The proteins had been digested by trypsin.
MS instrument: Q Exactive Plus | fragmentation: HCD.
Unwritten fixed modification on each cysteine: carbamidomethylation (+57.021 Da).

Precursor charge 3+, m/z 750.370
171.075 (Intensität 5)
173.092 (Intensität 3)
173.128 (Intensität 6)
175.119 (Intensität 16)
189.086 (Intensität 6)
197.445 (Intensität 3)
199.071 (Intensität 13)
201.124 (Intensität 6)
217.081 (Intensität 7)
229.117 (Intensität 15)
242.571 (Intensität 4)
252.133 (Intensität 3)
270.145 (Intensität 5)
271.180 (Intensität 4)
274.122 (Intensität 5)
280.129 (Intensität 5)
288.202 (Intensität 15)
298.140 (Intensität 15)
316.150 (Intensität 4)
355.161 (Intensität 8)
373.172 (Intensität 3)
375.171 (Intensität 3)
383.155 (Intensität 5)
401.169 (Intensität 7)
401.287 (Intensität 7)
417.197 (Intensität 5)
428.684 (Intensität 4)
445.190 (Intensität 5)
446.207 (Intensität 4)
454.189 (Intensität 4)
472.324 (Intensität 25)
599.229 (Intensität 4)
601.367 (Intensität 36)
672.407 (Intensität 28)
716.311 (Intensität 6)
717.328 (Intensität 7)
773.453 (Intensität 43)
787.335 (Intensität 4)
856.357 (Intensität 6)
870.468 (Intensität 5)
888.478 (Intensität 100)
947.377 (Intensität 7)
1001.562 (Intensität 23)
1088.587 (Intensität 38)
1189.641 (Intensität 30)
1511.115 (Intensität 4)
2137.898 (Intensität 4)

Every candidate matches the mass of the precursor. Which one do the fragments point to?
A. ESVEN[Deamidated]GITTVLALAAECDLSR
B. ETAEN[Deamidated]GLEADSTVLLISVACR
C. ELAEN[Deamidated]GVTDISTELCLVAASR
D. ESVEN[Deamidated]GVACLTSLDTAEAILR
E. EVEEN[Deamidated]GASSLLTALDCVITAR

Select D (ESVEN[Deamidated]GVACLTSLDTAEAILR).

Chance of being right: 0.95
Fragment matches: 173.09 internal TA, 173.13 internal SL-CO, 175.12 y1, 189.09 a2, 199.07 b2-H2O, 201.12 internal SL, 217.08 b2, 229.12 internal VE, 271.18 y2-NH3, 274.12 internal CL, 288.20 y2, 298.14 b3-H2O, 316.15 b3, 373.17 internal TAEA, 375.17 internal CLT, 401.17 internal VEN[Deamidated]G, 401.29 y3, 417.20 a4, 445.19 b4, 446.21 internal ACLT, 472.32 y4, 599.23 b6-H2O, 601.37 y5, 672.41 y6, 716.31 b7, 773.45 y7, 787.34 b8, 870.47 y8-H2O, 888.48 y8, 947.38 b9, 1001.56 y9, 1088.59 y10, 1189.64 y11